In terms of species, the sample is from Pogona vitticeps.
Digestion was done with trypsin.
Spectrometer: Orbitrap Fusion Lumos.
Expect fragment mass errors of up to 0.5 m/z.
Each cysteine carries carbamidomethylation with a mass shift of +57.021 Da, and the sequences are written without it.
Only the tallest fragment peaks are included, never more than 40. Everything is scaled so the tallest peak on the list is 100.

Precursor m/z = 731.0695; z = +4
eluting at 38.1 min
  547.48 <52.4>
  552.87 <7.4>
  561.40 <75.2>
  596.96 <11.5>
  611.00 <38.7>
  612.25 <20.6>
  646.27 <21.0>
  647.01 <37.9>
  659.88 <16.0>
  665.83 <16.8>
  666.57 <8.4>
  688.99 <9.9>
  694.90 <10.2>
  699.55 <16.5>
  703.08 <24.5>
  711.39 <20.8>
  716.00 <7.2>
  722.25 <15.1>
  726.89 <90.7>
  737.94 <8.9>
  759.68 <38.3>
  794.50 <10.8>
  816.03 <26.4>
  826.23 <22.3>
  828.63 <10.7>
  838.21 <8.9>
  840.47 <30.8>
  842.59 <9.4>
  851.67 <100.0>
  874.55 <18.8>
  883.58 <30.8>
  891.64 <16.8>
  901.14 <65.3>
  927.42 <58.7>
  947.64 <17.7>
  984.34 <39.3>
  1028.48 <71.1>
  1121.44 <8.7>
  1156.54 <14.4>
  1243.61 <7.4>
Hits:
  CYRCGETGHVAINCSKTSEVNCYR (confidence 99%)
Modifications: only the fixed ones | Formula: C117H185N39O41S4 | Monoisotopic mass: 2920.2473 Da | Explained intensity: 82% | Bond coverage: 12 of 23 | Protein: CCHC-type zinc finger nucleic acid binding protein (CNBP, A0A6J0UBS2) | Protein positions: 131-154
Explained peaks: 561.40 -> b9^2+, 611.00 -> b10^2+, 646.27 -> b11^2+, 647.01 -> y16^3+, 665.83 -> y17^3+ or b17^3+, 699.55 -> y18^3+, 703.08 -> b12^2+, 711.39 -> y5, 726.89 -> prec-H2O^4+, 737.94 -> b19^3+, 759.68 -> y12^2+ or b13^2+, 816.03 -> y13^2+, 826.23 -> b6, 840.47 -> y6, 842.59 -> y14-H2O^2+, 851.67 -> y14^2+, 874.55 -> b15-H2O^2+, 883.58 -> b15^2+, 901.14 -> y15^2+, 927.42 -> y7, 947.64 -> b16^2+, 984.34 -> b8, 1028.48 -> y8, 1121.44 -> b9, 1156.54 -> y9, 1243.61 -> y10